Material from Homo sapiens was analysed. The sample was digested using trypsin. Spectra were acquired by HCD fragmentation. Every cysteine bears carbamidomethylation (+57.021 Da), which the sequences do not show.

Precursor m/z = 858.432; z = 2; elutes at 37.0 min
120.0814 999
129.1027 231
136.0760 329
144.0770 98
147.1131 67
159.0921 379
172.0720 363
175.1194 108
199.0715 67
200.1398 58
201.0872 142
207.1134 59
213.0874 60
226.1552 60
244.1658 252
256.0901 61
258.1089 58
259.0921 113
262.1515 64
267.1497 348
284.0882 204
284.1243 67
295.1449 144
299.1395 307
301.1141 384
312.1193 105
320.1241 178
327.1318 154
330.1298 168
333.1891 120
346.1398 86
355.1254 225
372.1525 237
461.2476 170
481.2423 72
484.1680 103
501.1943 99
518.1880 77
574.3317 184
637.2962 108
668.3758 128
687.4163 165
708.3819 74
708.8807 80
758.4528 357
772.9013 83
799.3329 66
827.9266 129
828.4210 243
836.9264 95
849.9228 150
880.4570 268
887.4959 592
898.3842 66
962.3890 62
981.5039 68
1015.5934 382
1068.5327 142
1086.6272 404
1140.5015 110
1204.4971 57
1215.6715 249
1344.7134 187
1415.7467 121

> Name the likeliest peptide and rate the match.
[+43.0058]-QEAEEAKEALLQASR, secure, 99%

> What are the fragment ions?
y1 at 175.1194 | y2 at 262.1515 | y3 at 333.1891 | y4 at 461.2476 | y5 at 574.3317 | y6 at 687.4163 | y7 at 758.4528 | y8 at 887.4959 | y9 at 1015.5934 | y10 at 1086.6272 | y11 at 1215.6715 | y12 at 1344.7134 | y13 at 1415.7467 | y13(2+) at 708.3819 | y14(2+) at 772.9013 | b1 at 172.0720 | b2 at 301.1141 | b3 at 372.1525 | b4 at 501.1943 | b2-NH3 at 284.0882 | b3-NH3 at 355.1254 | b4-NH3 at 484.1680 | a1 at 144.0770 | parent-NH3(2+) at 849.9228 | AK internal at 200.1398 | EA internal at 201.0872 | EE internal at 259.0921 | EAE-H2O internal at 312.1193 | EAE internal at 330.1298 | y13(2+) 13C at 708.8807